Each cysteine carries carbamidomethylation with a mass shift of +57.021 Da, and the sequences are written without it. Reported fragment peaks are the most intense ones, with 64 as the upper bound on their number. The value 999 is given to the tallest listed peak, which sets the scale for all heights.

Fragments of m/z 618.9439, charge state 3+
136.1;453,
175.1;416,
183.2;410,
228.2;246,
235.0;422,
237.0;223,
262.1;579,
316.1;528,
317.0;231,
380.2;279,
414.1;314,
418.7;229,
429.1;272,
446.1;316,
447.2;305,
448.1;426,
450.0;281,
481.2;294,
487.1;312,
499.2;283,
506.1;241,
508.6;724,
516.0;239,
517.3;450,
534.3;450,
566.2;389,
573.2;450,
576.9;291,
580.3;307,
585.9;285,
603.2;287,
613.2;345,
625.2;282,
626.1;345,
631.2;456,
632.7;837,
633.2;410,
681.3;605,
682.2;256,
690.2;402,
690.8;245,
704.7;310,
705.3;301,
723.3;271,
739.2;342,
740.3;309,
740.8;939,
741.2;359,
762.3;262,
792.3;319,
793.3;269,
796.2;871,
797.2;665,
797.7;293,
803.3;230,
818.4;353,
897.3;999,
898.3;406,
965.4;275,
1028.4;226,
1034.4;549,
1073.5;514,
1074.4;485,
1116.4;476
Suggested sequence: QGM(ox)NFGGLHTDFGNSTR (99%)
Modifications: oxidation on M3
Elemental formula: C77H115N25O27S
Calculated mass: 1853.8115 Da
Mass error: -0.9 ppm
Bonds covered: 10 of 16
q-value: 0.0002
From protein: DegT/DnrJ/EryC1/StrS aminotransferase (Tery_4955, Q10V55)
Neutral mass: 1853.810 Da
Order not shown by the fragments: Q1-M3, G7-L8, G13-T16
Annotated peaks:
y1: 175.1
b4-H2O: 429.1
y5: 534.3
y11^2: 603.2
precursor-H2O^3: 613.2
y12^2: 631.2
b6-H2O: 633.2
y6: 681.3
y6+i: 682.2
b7-H2O or b13^2: 690.2
y13^2: 704.7
y14^2: 762.3
y7: 796.2
b8-H2O: 803.3
y8: 897.3
y8+i: 898.3
y9: 1034.4

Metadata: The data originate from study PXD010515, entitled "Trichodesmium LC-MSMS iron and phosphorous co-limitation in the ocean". Sample source (organism): Trichodesmium erythraeum IMS101. The protease used was trypsin. Instrument for these spectra: Orbitrap Fusion. Fragments were measured at unit resolution, so match them within 0.5 m/z.